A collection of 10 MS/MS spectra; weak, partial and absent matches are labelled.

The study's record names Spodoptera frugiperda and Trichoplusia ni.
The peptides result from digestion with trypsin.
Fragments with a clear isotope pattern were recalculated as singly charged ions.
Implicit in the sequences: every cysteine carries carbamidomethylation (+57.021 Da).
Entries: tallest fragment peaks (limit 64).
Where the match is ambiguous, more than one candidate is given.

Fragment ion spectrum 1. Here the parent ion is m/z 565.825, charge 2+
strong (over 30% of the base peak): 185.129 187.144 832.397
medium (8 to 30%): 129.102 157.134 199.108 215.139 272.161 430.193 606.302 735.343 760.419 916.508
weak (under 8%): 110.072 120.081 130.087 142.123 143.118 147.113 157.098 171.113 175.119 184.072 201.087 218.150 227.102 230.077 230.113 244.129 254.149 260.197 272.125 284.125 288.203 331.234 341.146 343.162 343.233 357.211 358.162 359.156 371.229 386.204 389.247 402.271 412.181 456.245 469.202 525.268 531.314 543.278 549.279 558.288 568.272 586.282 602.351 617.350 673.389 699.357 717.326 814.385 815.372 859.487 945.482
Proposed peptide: TLGVSAAEAIAK
Conf.: 99%
Calculated monoisotopic mass: 1129.6343 Da; Measured neutral mass: 1129.635 Da; Stretches of unproven order: T1-L2
Matched peaks: {"y1": 147.11, "y2": 218.15, "y3": 331.23, "y4": 402.27, "y5": 531.31, "y6": 602.35, "y7": 673.39, "y8": 760.42, "y9": 859.49, "y10": 916.51, "b2": 215.14, "b3": 272.16, "b4": 371.23, "y1-H2O": 129.10, "y1-NH3": 130.09, "b3-H2O": 254.15, "a2": 187.14, "a4": 343.23, "int(LG-CO)": 143.12, "int(GV)": 157.10, "int(AI-CO)": 157.13, "int(LG)": 171.11, "int(AI)": 185.13, "int(AE)": 201.09, "int(SAA)": 230.11, "int(GVS)": 244.13, "int(AAE)": 272.13, "int(AAEA)": 343.16, "int(LGVS)": 357.21, "int(SAAE)": 359.16}

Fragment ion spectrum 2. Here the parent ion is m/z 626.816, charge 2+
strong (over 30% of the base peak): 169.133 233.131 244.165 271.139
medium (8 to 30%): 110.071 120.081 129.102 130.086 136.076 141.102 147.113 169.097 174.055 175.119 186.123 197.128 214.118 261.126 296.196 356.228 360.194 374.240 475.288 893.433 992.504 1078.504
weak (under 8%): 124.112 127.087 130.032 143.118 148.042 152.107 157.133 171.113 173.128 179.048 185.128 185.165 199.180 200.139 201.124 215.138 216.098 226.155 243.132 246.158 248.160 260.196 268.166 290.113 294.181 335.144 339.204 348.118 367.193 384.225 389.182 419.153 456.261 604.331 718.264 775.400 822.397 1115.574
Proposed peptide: M[Oxidation]IVAW[Dioxidation]ETNIK
Conf.: 90%
Calculated monoisotopic mass: 1251.6169 Da; From protein: Nucleolar complex protein 2 homolog (LOC118272990, A0A9R0D9R8); Position in protein: 592-601; Measured neutral mass: 1251.617 Da; Stretches of unproven order: M1-I2
Matched peaks: {"y1": 147.11, "y2": 260.20, "y3": 374.24, "y4": 475.29, "y5": 604.33, "y6": 822.40, "y7": 893.43, "y8": 992.50, "b2": 261.13, "b3": 360.19, "y1-H2O": 129.10, "y1-NH3": 130.09, "y3-H2O": 356.23, "b2-CH4SO": 197.13, "b3-CH4SO": 296.20, "a2": 233.13, "int(VAW[Dioxidation])": 389.18, "int(AW[Dioxidation]E)": 419.15}

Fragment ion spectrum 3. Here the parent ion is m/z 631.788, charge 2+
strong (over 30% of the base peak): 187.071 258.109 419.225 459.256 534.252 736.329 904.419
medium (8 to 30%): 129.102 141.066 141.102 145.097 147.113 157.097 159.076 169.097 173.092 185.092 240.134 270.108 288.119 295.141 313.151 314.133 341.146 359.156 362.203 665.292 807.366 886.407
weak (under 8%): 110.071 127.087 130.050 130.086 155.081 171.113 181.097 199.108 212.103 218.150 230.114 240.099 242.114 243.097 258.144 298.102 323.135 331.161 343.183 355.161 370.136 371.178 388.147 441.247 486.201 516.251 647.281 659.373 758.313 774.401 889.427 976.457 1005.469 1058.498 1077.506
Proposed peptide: ADATPAAMN[Deamidated]GGSAK
Conf.: 99%
Calculated monoisotopic mass: 1261.5609 Da; From protein: Bifunctional glutamate/proline--tRNA ligase (LOC118275379, A0A9R0DQN4); Position in protein: 1084-1097; Measured neutral mass: 1261.561 Da; Stretches of unproven order: A1-D2, G11-S12
Matched peaks: {"y1": 147.11, "y2": 218.15, "y4": 362.20, "y5": 419.23, "y6": 534.25, "y7": 665.29, "y8": 736.33, "y9": 807.37, "y10": 904.42, "y11": 1005.47, "b2": 187.07, "b3": 258.11, "b4": 359.16, "y1-H2O": 129.10, "y1-NH3": 130.09, "y7-H2O": 647.28, "y10-H2O": 886.41, "y12-H2O": 1058.50, "b3-H2O": 240.10, "b4-H2O": 341.15, "a2": 159.08, "a3": 230.11, "a4": 331.16, "int(PA-CO)": 141.10, "int(AT-CO)": 145.10, "int(AT-H2O)": 155.08, "int(PA)": 169.10, "int(TP-CO)": 171.11, "int(AT)": 173.09, "int(TP-H2O)": 181.10, "int(TP)": 199.11, "int(PAA)": 240.13, "int(DAT-H2O)": 270.11, "int(DAT)": 288.12, "int(PAAMN[Deamidated])": 486.20}

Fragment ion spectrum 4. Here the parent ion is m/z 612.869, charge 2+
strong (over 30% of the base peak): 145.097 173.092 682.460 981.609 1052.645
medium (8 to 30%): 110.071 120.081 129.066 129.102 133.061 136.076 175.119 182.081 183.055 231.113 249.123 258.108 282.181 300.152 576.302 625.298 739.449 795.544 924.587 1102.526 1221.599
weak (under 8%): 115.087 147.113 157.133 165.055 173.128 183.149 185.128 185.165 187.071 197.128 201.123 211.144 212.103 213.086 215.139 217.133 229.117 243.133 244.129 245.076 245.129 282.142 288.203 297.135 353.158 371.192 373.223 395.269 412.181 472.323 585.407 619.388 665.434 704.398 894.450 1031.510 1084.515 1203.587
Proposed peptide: TAAGELPLALLR
Conf.: 99%
Calculated monoisotopic mass: 1223.7238 Da; Measured neutral mass: 1223.723 Da; Stretches of unproven order: T1-A2, A9-L10
Matched peaks: {"y1": 175.12, "y2": 288.20, "y4": 472.32, "y5": 585.41, "y6": 682.46, "y7": 795.54, "y8": 924.59, "y9": 981.61, "y10": 1052.65, "b2": 173.09, "b3": 244.13, "y6-NH3": 665.43, "b5-H2O": 412.18, "a2": 145.10, "int(AG)": 129.07, "int(LA-CO)": 157.13, "int(LP-CO)": 183.15, "int(LA)": 185.13, "int(GE)": 187.07, "int(LP)": 211.14, "int(EL-CO)": 215.14, "int(EL)": 243.13, "int(AGE)": 258.11, "int(PLA)": 282.18, "int(AGEL)": 371.19}

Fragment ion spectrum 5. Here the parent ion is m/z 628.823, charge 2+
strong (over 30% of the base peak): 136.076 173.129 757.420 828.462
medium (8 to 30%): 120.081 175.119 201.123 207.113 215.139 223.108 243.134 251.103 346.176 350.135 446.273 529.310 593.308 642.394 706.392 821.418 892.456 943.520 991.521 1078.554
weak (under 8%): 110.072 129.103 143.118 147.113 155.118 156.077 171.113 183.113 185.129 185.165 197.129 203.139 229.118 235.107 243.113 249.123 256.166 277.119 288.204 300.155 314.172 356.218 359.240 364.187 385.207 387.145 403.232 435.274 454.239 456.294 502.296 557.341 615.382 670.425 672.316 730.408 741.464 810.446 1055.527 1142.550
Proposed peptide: LSYADIM[Oxidation]SALR picked at isotope +1
Conf.: 99%
Calculated monoisotopic mass: 1254.6278 Da; From protein: Probable mitochondrial glutathione transporter SLC25A40 isoform X1 (LOC118281611, A0A9R0DK92); Position in protein: 175-185; Measured neutral mass: 1255.631 Da (M+1 peak); Stretches of unproven order: none
Matched peaks: {"y1": 175.12, "y2": 288.20, "y3": 359.24, "y4": 446.27, "y5": 593.31, "y6": 706.39, "y7": 821.42, "y8": 892.46, "y9": 1055.53, "y10": 1142.55, "b2": 201.12, "b3": 364.19, "y5-CH4SO": 529.31, "y6-CH4SO": 642.39, "y7-CH4SO": 757.42, "y8-CH4SO": 828.46, "y9-CH4SO": 991.52, "y10-CH4SO": 1078.55, "b2-H2O": 183.11, "b3-H2O": 346.18, "a2": 173.13, "int(AL)": 185.13, "int(YA-CO)": 207.11, "int(SY-CO)": 223.11, "int(DI)": 229.12, "int(YA)": 235.11, "int(SY)": 251.10, "int(ADI)": 300.16, "int(YAD)": 350.14, "imm Y": 136.08}

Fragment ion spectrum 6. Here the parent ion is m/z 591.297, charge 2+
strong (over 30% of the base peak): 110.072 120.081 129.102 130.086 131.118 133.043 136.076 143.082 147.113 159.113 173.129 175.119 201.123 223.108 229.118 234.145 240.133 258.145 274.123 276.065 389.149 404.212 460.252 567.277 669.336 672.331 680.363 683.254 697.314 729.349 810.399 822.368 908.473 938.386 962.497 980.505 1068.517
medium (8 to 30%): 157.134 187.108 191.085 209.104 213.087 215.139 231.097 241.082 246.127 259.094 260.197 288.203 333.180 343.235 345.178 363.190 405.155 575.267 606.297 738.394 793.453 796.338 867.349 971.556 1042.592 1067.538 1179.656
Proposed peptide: LCDIIYAGEK
Conf.: 99%
Calculated monoisotopic mass: 1180.5798 Da; Measured neutral mass: 1180.579 Da; Stretches of unproven order: L1-C2, G8-E9
Matched peaks: {"y1": 147.11, "y3": 333.18, "y4": 404.21, "y5": 567.28, "y6": 680.36, "y7": 793.45, "y8": 908.47, "b2": 274.12, "b3": 389.15, "y1-H2O": 129.10, "y1-NH3": 130.09, "y2-H2O": 258.15, "a2": 246.13, "imm C(cam)": 133.04, "imm Y": 136.08}

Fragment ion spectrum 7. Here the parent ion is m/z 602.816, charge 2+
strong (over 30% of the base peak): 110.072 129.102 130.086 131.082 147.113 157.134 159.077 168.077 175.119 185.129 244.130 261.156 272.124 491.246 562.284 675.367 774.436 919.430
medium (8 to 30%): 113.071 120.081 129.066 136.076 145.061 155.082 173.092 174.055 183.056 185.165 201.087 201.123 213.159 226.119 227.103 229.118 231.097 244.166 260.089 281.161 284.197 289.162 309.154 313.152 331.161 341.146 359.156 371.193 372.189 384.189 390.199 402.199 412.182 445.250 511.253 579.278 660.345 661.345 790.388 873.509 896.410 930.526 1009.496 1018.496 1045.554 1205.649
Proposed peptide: ALVEEGSAGVGGR picked at isotope +3
Conf.: 65%
Measured neutral mass: 1203.617 Da (M+3 peak)
Matched peaks: {"y1": 175.12, "y3": 289.16, "y5": 445.25, "y8": 660.35, "b2": 185.13, "b3": 284.20, "b12-H2O": 1009.50, "a2": 157.13, "y8 13C": 661.35}

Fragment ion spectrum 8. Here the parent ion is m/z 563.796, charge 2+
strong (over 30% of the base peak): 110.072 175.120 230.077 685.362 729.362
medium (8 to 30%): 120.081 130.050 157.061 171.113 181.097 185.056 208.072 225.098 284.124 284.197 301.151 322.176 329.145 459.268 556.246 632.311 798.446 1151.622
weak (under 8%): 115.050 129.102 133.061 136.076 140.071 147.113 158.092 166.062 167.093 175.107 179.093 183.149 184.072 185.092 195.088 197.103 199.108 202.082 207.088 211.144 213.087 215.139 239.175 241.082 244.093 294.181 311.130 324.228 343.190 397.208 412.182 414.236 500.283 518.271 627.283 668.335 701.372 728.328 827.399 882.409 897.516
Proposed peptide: NN[Deamidated]VLPENAVR
Conf.: 65%
Competing matches: N[Deamidated]NVLPENAVR, probability 30%
Measured neutral mass: 1125.577 Da
Matched peaks, assuming the first: {"y1": 175.12, "y4": 459.27, "y6": 685.36, "y7": 798.45, "y8": 897.52, "b2": 230.08, "b3": 329.15, "y1-NH3": 158.09, "a2": 202.08, "a3": 301.15, "int(AV)": 171.11, "int(LP-CO)": 183.15, "int(LP)": 211.14, "int(EN)": 244.09, "int(PENA)": 412.18}

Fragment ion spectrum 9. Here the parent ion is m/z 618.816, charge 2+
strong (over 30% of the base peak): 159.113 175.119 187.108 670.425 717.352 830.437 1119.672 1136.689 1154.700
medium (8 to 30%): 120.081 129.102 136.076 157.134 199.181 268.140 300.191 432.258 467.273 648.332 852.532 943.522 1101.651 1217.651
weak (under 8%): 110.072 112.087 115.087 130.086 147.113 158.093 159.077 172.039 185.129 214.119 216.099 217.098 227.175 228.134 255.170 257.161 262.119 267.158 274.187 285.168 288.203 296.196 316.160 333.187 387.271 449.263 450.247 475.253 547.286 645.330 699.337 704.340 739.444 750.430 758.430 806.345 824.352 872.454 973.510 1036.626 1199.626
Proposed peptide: FNTNLNENLR picked at isotope +2
Conf.: 85%
Calculated monoisotopic mass: 1233.6102 Da; Measured neutral mass: 1235.617 Da (M+2 peak); Stretches of unproven order: F1-N2, E7-N8
Matched peaks: {"y1": 175.12, "y2": 288.20, "y5": 645.33, "y6": 758.43, "y7": 872.45, "y8": 973.51, "b2": 262.12, "b6": 704.34, "y1-NH3": 158.09, "imm R-NH3": 112.09, "imm F": 120.08}

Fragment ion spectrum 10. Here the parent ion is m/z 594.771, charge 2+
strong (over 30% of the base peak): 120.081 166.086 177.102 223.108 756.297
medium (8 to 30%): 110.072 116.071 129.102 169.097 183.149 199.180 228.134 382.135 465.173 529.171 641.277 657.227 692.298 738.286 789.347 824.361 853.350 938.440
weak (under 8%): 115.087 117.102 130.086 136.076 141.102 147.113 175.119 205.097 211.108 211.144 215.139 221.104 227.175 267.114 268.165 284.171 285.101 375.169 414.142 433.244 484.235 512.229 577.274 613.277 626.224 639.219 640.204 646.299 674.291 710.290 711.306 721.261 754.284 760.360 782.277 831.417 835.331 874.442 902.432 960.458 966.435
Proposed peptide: VQM[Oxidation]HEDPIGF
Conf.: 99%
Calculated monoisotopic mass: 1187.5281 Da; Measured neutral mass: 1187.527 Da; Stretches of unproven order: V1-Q2
Matched peaks: {"y1": 166.09, "y2": 223.11, "y4": 433.24, "b2": 228.13, "b3": 375.17, "b4": 512.23, "b5": 641.28, "b6": 756.30, "b7": 853.35, "b8": 966.44, "y2-H2O": 205.10, "b2-NH3": 211.11, "b5-CH4SO": 577.27, "b6-CH4SO": 692.30, "b6-H2O": 738.29, "b8-CH4SO": 902.43, "a4": 484.24, "a5": 613.28, "a8": 938.44, "int(PI-CO)": 183.15, "int(PI)": 211.14, "int(PIG)": 268.17, "int(M[Oxidation]H)": 285.10, "int(HED)": 382.14, "int(M[Oxidation]HE)": 414.14, "int(M[Oxidation]HED)": 529.17, "imm H": 110.07, "imm F": 120.08}